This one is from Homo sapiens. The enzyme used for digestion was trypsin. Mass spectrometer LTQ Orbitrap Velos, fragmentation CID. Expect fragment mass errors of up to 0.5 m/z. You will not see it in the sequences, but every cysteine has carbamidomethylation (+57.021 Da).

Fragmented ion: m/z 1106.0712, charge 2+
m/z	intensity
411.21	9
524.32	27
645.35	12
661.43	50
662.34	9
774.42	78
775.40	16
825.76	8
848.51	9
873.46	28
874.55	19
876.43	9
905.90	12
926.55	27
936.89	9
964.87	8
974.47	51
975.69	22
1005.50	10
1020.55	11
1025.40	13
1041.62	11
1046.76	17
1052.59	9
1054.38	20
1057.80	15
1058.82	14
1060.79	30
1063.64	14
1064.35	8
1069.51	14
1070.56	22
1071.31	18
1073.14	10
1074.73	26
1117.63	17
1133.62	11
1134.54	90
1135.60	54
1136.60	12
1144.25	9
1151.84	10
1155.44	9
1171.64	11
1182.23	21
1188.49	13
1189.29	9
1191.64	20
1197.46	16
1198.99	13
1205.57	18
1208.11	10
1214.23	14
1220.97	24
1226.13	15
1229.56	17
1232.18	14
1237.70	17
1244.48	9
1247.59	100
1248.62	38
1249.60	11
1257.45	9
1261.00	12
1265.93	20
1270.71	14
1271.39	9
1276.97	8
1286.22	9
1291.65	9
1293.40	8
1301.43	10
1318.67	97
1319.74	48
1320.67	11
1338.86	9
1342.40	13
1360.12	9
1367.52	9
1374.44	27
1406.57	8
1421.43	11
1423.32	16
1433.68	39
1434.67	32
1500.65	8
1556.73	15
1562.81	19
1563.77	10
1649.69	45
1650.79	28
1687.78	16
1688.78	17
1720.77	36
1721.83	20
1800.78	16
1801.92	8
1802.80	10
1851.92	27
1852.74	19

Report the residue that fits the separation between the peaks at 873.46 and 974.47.
Gap 101.01: threonine (T), residue mass 101.05.

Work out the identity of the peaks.
411.21 y_3+ +TER[Label:13C(6)] | 524.32 y_4+ +L | 661.43 y_5+ +H | 774.42 y_6+ +L | 873.46 y_7+ +V | 974.47 y_8+ +T | 1134.54 y_9+ +C | 1247.59 y_10+ +L | 1318.67 y_11+ +A | 1433.68 y_12+ +D | 1562.81 y_13+ +E | 1649.69 y_14+ +S | 1720.77 y_15+ +A | 1851.92 y_16+ +M | 926.55 y_16++ | 1687.78 b_15+ | 1800.78 b_16+ +L | 662.34 y_5+ iso1 | 775.40 y_6+ iso1 | 874.55 y_7+ iso1 | 1135.60 y_9+ iso1 | 1248.62 y_10+ iso1 | 1319.74 y_11+ iso1 | 1434.67 y_12+ iso1 | 1563.77 y_13+ iso1 | 1650.79 y_14+ iso1 | 1688.78 b_15+ iso1 | 1721.83 y_15+ iso1 | 1801.92 b_16+ iso1 | 1852.74 y_16+ iso1

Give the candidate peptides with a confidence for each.
FLVMASEDALCTVLHLTER[Label:13C(6)]
Reliability: confident, 99%
Other candidates: none found

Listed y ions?
y3, y4, y5, y6, y7, y8, y9, y10, y11, y12, y13, y14, y15 and y16.